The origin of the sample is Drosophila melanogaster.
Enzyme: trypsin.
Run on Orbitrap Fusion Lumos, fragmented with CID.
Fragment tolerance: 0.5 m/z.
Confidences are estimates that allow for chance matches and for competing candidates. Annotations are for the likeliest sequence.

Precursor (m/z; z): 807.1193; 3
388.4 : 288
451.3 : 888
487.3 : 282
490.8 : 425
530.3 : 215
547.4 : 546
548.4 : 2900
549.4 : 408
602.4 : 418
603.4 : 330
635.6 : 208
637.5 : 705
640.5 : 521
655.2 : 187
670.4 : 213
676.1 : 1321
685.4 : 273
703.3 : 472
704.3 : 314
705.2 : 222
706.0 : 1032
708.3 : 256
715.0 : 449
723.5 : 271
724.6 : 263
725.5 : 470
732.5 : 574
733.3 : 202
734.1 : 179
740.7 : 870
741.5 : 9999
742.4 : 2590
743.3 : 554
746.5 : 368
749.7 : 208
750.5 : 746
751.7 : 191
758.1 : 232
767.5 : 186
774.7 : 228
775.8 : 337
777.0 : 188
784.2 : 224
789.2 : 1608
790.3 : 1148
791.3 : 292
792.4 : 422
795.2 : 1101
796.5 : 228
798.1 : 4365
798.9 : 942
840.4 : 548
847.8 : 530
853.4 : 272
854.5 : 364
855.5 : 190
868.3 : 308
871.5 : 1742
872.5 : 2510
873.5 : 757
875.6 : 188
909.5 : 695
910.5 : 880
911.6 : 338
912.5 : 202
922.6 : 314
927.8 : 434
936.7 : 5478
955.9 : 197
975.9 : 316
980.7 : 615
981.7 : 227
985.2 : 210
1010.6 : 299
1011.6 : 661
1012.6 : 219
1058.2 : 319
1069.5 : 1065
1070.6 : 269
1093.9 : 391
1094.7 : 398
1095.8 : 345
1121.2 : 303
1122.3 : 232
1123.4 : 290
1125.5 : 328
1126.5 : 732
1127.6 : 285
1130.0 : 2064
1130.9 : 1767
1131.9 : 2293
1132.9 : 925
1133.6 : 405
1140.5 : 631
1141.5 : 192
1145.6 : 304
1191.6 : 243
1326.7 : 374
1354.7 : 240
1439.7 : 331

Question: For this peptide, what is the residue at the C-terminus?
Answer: K (lysine).

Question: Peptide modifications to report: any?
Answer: Yes. Modification entry: a TMTpro tag on the N-terminus, a TMTpro tag on K11 and a TMTpro tag on K13.

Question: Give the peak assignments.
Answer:
451.3: y1 +K(+304.21)
548.4: y2 +P
980.7: y3 +K(+304.21)
676.1: y6(2+) +AWL
725.5: b4
840.4: b5 +D
1069.5: b7 +ND
1140.5: b8 +A
1326.7: b9 +W
1439.7: b10 +L
936.7: b11(2+) +K(+304.21)
549.4: y2+i
981.7: y3+i
1070.6: b7+i
1141.5: b8+i

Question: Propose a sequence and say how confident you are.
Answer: {"(+304.21)-GFTDDNDAWLK(+304.21)PK(+304.21)": "very strong, 99%"}